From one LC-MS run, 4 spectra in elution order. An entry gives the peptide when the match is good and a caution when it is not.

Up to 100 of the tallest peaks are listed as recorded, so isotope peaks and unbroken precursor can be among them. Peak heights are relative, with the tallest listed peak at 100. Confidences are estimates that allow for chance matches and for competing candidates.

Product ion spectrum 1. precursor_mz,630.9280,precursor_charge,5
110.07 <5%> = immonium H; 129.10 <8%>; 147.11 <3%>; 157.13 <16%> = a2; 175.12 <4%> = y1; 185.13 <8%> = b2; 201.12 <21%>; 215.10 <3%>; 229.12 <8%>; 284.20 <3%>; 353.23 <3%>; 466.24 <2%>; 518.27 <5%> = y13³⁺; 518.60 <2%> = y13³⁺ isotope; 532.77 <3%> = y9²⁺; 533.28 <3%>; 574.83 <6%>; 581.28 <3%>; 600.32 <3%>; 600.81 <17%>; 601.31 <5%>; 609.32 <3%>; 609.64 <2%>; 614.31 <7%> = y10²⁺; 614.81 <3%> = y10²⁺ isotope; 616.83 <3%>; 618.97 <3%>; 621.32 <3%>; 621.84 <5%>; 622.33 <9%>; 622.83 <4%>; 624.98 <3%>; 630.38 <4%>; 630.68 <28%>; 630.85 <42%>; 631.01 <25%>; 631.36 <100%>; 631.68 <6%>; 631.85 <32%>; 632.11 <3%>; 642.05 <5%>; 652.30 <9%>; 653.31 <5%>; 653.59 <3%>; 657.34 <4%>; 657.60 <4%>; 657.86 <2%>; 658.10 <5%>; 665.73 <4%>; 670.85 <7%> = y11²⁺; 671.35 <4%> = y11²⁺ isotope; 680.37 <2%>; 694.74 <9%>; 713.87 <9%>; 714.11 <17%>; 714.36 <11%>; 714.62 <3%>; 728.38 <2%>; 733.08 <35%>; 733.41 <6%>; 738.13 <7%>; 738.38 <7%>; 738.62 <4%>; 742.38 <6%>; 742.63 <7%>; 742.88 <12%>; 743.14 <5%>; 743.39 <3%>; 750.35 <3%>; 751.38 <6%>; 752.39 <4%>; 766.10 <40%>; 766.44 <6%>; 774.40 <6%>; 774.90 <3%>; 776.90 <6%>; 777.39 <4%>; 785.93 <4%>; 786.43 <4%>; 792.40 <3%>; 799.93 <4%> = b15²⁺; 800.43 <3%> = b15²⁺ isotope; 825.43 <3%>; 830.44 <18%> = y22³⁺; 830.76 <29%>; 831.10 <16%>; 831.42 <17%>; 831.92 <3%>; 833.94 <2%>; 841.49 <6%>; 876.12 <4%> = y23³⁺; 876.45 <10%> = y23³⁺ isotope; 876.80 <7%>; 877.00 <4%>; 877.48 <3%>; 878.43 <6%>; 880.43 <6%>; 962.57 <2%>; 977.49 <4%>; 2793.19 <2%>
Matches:
  ALNPEHPVLRGTAQNPDIYFQGREASNR, probability 0.90
Modifications: none
Error: +8.9 ppm
Organism: Acididesulfobacillus acetoxydans
Measured neutral mass: 3149.604 Da

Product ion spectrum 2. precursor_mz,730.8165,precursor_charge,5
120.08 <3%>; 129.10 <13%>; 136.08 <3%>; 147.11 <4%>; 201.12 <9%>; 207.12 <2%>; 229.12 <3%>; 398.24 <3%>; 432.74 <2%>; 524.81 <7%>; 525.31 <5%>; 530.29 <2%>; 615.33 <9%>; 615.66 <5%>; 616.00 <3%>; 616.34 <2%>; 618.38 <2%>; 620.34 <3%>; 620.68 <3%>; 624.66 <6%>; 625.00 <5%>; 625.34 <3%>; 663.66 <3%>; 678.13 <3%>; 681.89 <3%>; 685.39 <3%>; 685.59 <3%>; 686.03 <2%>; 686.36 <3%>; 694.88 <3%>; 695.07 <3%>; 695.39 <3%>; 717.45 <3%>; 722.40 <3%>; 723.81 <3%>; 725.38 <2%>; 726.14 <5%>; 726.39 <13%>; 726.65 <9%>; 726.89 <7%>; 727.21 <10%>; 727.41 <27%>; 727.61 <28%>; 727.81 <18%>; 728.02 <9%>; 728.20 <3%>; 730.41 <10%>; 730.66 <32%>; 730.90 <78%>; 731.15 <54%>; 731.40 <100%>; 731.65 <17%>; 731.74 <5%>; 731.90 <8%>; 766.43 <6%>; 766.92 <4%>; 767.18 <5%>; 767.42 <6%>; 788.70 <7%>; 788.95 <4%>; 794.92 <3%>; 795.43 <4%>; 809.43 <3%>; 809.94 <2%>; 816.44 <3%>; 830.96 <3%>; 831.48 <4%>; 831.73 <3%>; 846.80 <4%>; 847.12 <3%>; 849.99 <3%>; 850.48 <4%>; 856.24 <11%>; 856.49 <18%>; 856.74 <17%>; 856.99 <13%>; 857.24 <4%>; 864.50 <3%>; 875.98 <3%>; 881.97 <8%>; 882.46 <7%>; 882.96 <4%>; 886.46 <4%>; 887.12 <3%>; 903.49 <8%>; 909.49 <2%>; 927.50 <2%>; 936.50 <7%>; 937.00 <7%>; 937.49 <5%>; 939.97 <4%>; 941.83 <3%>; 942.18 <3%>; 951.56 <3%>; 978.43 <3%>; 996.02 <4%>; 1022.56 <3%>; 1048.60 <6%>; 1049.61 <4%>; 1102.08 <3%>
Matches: unidentified
Measured neutral mass: 3649.046 Da

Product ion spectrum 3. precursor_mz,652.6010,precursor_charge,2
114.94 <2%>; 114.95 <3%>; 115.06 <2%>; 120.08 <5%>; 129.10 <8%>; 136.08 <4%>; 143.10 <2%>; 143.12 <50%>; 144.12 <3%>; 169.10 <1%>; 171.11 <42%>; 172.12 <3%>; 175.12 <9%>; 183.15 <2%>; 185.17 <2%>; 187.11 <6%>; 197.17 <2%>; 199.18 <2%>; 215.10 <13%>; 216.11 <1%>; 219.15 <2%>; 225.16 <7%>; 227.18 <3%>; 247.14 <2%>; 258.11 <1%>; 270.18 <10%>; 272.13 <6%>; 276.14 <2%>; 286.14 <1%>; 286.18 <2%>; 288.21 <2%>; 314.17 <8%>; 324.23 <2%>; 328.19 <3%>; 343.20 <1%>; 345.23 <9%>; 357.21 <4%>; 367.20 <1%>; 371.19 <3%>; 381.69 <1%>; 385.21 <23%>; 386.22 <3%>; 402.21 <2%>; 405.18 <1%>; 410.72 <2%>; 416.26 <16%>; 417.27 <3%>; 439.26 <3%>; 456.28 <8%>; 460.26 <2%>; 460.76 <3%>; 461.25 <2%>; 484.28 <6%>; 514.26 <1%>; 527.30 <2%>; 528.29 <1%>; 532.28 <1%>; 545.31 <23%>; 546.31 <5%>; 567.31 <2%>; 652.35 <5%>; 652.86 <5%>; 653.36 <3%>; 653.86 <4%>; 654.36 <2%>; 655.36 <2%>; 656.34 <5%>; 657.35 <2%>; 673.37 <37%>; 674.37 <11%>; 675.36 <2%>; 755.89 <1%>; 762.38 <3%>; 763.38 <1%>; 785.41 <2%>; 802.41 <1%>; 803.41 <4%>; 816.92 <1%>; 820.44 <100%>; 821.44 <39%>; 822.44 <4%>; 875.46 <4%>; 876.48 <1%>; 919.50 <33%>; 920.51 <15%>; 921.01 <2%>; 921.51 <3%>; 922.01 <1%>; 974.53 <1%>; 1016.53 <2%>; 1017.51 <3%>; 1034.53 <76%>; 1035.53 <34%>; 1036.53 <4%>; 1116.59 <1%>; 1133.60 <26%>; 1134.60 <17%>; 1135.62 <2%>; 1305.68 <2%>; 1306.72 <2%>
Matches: none found
Measured neutral mass: 1303.187 Da
A peptide near this m/z would explain some peaks: GIVDVFQEAGLR, charge 2, m/z 652.35; its peaks: b2 171.11, y1 175.12, b3 270.18, y2 288.21, y3 345.23, b4 385.21, y4 416.26, b5 484.28, y5 545.31, y6 673.37, y7 820.44, y8 919.50, y9 1034.53, y10 1133.60

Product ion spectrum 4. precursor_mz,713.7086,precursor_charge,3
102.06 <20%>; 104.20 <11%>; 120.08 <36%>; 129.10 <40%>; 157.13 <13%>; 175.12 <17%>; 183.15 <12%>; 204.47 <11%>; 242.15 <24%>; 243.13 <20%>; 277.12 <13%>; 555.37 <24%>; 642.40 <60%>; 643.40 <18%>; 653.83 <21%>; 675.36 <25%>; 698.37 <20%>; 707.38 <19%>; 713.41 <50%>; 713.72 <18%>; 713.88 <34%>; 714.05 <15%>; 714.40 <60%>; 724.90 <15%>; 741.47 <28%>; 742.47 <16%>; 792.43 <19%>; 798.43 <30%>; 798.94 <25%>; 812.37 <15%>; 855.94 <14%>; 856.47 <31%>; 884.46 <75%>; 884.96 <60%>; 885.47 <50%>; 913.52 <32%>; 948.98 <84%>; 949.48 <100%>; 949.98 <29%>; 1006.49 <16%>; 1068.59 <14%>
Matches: unidentified
Measured neutral mass: 2138.104 Da

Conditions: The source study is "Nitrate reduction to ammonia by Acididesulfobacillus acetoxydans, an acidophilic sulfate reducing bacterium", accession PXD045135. Organism(s): Acididesulfobacillus acetoxydans. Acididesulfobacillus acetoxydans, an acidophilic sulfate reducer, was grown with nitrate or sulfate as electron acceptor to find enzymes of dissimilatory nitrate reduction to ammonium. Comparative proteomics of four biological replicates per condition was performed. Cells sonicated, proteins reduced, alkylated, captured by protein aggregation capture, trypsin digested, C8 cleanup; nanoLC EASY-nLC1000 C18 50 min gradient, Orbitrap Exploris 480 DDA, MaxQuant LFQ. Conditions of this sample: strain: DSM 29876; material: cells; medium: anoxic basal medium with glycerol and yeast extract; time: mid-exponential phase; treatment: sulfate as electron acceptor (20 mM sulfate). Cleavage enzyme: trypsin. The fragmentation method was HCD, and the measurements were made on Orbitrap Exploris 480.